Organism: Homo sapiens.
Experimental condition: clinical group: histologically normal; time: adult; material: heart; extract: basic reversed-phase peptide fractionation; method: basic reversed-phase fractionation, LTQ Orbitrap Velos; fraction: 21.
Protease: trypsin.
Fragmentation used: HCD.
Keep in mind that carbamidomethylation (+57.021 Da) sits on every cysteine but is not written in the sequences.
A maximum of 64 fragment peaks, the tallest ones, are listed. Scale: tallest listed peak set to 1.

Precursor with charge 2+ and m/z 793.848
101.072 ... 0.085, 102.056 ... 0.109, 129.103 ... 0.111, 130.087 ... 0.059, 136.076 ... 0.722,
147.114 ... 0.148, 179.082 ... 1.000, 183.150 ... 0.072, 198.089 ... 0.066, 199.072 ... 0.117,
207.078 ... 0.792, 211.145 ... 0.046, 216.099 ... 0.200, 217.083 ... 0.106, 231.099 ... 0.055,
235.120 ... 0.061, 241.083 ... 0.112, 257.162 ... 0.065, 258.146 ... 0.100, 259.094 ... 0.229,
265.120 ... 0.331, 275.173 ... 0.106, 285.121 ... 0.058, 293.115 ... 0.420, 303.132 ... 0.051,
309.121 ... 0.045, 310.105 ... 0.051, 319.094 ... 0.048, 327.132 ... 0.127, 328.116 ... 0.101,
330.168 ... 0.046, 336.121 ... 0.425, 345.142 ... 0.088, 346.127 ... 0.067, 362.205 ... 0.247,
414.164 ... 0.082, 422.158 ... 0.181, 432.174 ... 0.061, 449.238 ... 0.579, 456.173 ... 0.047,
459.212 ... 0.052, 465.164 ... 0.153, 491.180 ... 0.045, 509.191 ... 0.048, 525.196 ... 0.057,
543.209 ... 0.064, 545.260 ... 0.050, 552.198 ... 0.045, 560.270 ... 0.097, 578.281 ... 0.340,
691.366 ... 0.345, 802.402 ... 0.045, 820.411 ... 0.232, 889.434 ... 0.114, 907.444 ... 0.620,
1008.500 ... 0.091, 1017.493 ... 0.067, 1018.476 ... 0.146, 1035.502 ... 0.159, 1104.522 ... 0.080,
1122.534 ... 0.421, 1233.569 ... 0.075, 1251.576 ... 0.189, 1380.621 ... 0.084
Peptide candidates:
1) (carb)-YEESQSELESSQK	confident, 99%
Monoisotopic mass: 1585.6744 Da | Intensity explained: 84% | Backbone bonds with an ion: 12 of 12
Peak annotations:
  147.11 y1
  275.17 y2
  362.21 y3
  449.24 y4
  578.28 y5
  691.37 y6
  820.41 y7
  907.44 y8
  1035.50 y9
  1122.53 y10
  1251.58 y11
  1380.62 y12
  207.08 b1
  336.12 b2
  465.16 b3
  552.20 b4
  129.10 y1-H2O
  130.09 y1-NH3
  257.16 y2-H2O
  258.15 y2-NH3
  560.27 y5-H2O
  802.40 y7-H2O
  889.43 y8-H2O
  1017.49 y9-H2O
  1018.48 y9-NH3
  1104.52 y10-H2O
  1233.57 y11-H2O
  179.08 a1
  198.09 int(SQ-H2O)
  199.07 int(ES-H2O)
  216.10 int(SQ)
  217.08 int(ES)
  231.10 int(EE-CO)
  241.08 int(EE-H2O)
  259.09 int(EE)
  285.12 int(SQS-H2O)
  303.13 int(SQS)
  327.13 int(ESQ-H2O)
  328.12 int(EES-H2O)
  330.17 int(SEL)
  345.14 int(ESQ)
  346.13 int(EES)
  432.17 int(ESQS)
  459.21 int(SELE)
  101.07 imm. Q
  102.06 imm. E
  136.08 imm. Y